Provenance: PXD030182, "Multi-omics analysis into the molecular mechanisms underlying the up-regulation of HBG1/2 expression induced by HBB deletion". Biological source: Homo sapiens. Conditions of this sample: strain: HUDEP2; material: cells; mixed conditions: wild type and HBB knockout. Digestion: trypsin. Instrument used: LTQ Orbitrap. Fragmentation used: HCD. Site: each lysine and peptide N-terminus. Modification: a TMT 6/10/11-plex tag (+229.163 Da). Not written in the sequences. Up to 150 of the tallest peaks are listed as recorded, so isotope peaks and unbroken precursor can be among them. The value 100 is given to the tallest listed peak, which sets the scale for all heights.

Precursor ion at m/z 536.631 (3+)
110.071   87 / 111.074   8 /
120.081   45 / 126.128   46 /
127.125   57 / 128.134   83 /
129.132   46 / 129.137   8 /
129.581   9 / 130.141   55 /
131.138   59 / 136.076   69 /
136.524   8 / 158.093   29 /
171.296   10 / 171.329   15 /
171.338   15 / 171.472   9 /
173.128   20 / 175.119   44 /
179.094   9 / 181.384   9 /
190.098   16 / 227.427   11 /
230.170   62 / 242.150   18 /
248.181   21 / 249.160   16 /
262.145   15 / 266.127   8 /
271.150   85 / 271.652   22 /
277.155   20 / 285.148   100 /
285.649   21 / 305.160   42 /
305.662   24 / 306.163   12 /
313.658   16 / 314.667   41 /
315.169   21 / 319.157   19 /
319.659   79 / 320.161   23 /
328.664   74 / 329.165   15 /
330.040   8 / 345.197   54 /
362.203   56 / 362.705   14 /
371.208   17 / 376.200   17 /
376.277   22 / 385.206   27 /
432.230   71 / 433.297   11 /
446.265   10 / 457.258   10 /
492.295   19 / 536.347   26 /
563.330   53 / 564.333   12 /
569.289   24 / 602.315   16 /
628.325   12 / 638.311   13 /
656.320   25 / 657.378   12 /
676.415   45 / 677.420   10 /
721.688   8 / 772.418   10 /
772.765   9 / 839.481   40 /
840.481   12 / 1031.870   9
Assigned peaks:
m/z 175.119: y1
m/z 492.295: y4
m/z 563.330: y5
m/z 676.415: y6
m/z 839.481: y7
m/z 345.197: b1
m/z 432.230: b2
m/z 569.289: b3
m/z 285.148: b3^2+
m/z 656.320: b4
m/z 328.664: b4^2+
m/z 385.206: b5^2+
m/z 158.093: y1-NH3
m/z 305.160: y2-NH3
m/z 638.311: b4-H2O
m/z 319.659: b4-H2O^2+
m/z 376.200: b5-H2O^2+
m/z 628.325: a4
m/z 242.150: internal LAG
m/z 249.160: internal LY-CO
m/z 277.155: internal LY
m/z 110.071: imm(H)
m/z 120.081: imm(F)
m/z 136.076: imm(Y)
m/z 230.170: cleaved tag
m/z 126.128: tag reporter
m/z 127.125: tag reporter
m/z 128.134: tag reporter
m/z 129.132: tag reporter
m/z 129.137: tag reporter
m/z 130.141: tag reporter
m/z 131.138: tag reporter
m/z 111.074: imm(H) iso1
m/z 285.649: b3^2+ iso1
m/z 306.163: y2-NH3 iso1
m/z 320.161: b4-H2O^2+ iso1
m/z 329.165: b4^2+ iso1
m/z 564.333: y5 iso1
m/z 677.420: y6 iso1
m/z 840.481: y7 iso1
Proposed sequence: N(+0.98)SHSLYLAGIFR, probability 0.99
Chemical formula: C71[13C]4H115N18[15N]O20
Theoretical neutral mass: 1606.8670 Da
Share of listed intensity explained: 71%
Cleavages seen: 9 of 11
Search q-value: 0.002
Protein: Coatomer subunit gamma-2 (COPG2, Q9UBF2)
Protein positions: 821-832
Protein's organism: Homo sapiens
Neutral mass: 1606.871 Da
Order taken from the database: G9-F11